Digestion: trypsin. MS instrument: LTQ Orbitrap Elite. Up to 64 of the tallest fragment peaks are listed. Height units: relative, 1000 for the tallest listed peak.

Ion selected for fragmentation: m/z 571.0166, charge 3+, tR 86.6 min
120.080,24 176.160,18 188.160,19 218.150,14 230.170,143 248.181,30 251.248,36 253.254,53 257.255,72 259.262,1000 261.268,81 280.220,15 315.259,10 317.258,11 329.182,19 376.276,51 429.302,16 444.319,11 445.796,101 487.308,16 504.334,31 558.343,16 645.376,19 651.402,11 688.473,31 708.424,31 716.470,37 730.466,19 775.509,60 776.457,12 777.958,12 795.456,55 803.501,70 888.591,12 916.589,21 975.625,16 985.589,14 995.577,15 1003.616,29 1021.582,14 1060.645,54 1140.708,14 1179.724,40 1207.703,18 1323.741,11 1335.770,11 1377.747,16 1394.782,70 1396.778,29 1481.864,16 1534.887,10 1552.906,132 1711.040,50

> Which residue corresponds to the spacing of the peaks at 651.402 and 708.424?
The residue matching the gap of 57.022 is glycine (G), residue mass 57.021.

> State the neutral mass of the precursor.
The value is 1710.028 Da, the product of (m/z − 1.00728) and 3.

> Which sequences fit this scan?
[TMT6plex]-K[TMT6plex]ESISGFQK[TMT6plex] (99%)

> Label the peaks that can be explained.
376.276 = y1 | 504.334 = y2 | 651.402 = y3 | 708.424 = y4 | 795.456 = y5 | 995.577 = y7 | 716.470 = b2 | 803.501 = b3 | 916.589 = b4 | 1003.616 = b5 | 1060.645 = b6 | 1207.703 = b7 | 1335.770 = b8 | 487.308 = y2-NH3 | 688.473 = a2 | 775.509 = a3 | 888.591 = a4 | 975.625 = a5 | 1711.040 = precursor | 120.080 = F immonium | 230.170 = tag ion

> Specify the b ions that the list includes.
b2, b3, b4, b5, b6, b7 and b8.

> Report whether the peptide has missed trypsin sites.
1 missed, following K1.

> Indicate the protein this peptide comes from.
ATP synthase subunit beta (MGAL_10B034457, A0A8B6H7T7), residues 511 to 519; the same sequence is also encoded elsewhere (other genes: 1).

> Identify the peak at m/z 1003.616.
The ion at m/z 1003.616 is b5, corresponding to the first 5 residues (KESIS), charge 1+.